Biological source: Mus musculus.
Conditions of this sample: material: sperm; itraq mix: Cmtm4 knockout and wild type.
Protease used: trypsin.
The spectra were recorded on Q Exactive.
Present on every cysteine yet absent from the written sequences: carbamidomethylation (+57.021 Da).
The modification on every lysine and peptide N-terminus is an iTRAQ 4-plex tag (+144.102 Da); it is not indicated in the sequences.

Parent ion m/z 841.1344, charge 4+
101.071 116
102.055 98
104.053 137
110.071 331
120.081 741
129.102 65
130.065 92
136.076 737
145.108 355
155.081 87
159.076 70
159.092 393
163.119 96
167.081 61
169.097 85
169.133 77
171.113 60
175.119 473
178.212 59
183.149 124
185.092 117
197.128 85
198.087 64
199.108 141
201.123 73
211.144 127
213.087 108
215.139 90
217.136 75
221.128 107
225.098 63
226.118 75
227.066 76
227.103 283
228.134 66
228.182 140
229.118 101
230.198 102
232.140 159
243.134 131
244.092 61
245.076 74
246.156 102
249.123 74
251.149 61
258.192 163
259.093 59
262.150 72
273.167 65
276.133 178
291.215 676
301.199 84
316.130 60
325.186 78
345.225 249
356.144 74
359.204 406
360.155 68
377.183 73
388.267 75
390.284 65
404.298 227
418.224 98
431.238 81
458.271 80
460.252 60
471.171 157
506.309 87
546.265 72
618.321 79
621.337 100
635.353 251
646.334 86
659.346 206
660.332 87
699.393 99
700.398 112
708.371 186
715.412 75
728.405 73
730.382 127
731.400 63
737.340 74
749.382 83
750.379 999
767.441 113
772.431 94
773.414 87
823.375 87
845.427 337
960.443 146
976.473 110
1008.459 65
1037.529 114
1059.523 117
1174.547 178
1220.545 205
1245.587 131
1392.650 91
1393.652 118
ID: ITFEDPEEDMIETFQFADVDHSYVPSR
Certainty: almost certain
Alternative assignments: -
PTMs: only the fixed ones
Elemental formula: C147[13C]3H217N34[15N]O51S
Mass error: -5.0 ppm
Share of listed intensity explained: 59%
Backbone bonds with an ion: 17 of 26
From protein: Coiled-coil domain-containing protein 183 (Ccdc183, A2AJB1)
Order taken from the database: T2-F3, P6-E7, E8-D9, M10-Q15, V19-D20
Fragment ions: y1 = 175.119; y2 = 262.150; y3 = 359.204; y4 = 458.271; y5 = 621.337; y6 = 708.371; y7 = 845.427; y9 = 1059.523; y10 = 1174.547; y11 = 1245.587; y12 = 1392.650; b1 = 258.192; b3 = 506.309; b4 = 635.353; b5 = 750.379; b7 = 976.473; b9 = 1220.545; y4-NH3(2+) = 221.128; a1 = 230.198; int. PS-H2O = 167.081; int. VP-CO = 169.133; int. PS = 185.092; int. VP = 197.128; int. PE-CO = 199.108; int. DP = 213.087; int. IE-CO = 215.139; int. HS = 225.098; int. ED-H2O = 227.066; int. PE = 227.103; int. IE = 243.134; int. ED = 245.076; int. TF = 249.123; int. EE = 259.093; int. FQ = 276.133; int. PEE = 356.144; int. TFQ = 377.183; int. EDPE = 471.171; imm(Q) = 101.071; imm(E) = 102.055; imm(M) = 104.053; imm(H) = 110.071; imm(F) = 120.081; imm(Y) = 136.076; cleaved tag = 145.108; y12 iso1 = 1393.652